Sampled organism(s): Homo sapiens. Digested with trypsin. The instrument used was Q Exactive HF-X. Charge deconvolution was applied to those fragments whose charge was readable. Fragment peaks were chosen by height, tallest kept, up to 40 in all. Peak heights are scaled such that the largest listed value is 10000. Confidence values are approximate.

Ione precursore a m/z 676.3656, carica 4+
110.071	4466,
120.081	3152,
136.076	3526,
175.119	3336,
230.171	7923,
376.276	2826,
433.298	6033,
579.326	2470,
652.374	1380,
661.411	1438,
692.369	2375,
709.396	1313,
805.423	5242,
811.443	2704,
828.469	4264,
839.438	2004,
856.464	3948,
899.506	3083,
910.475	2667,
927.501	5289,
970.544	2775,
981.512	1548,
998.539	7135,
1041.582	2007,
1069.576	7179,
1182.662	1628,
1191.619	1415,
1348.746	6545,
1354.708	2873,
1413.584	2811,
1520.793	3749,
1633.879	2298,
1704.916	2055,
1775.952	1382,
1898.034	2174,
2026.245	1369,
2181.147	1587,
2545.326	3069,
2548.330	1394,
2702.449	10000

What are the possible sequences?
[TMT6plex]-RHEGFAAALGDGK[TMT6plex]EPEGIFSR (prob. 0.99)

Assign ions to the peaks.
| m/z | ion |
|---|---|
| 110.071 | imm(H) |
| 120.081 | imm(F) |
| 175.119 | y1 |
| 230.171 | intact tag |
| 579.326 | y5 |
| 652.374 | b3 |
| 692.369 | b4-NH3 |
| 709.396 | b4 |
| 805.423 | y7 |
| 828.469 | a5 |
| 839.438 | b5-NH3 |
| 856.464 | b5 |
| 899.506 | a6 |
| 910.475 | b6-NH3 |
| 927.501 | b6 |
| 970.544 | a7 |
| 981.512 | b7-NH3 |
| 998.539 | b7 |
| 1041.582 | a8 |
| 1069.576 | b8 |
| 1182.662 | b9 |
| 1348.746 | y10 |
| 1354.708 | b11 |
| 1520.793 | y12 |
| 1633.879 | y13 |
| 1704.916 | y14 |
| 1775.952 | y15 |
| 1898.034 | b14 |
| 2181.147 | b17 |
| 2702.449 | parent |

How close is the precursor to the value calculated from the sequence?
Referenced to the computed m/z of 676.3658, the error is -0.3 ppm.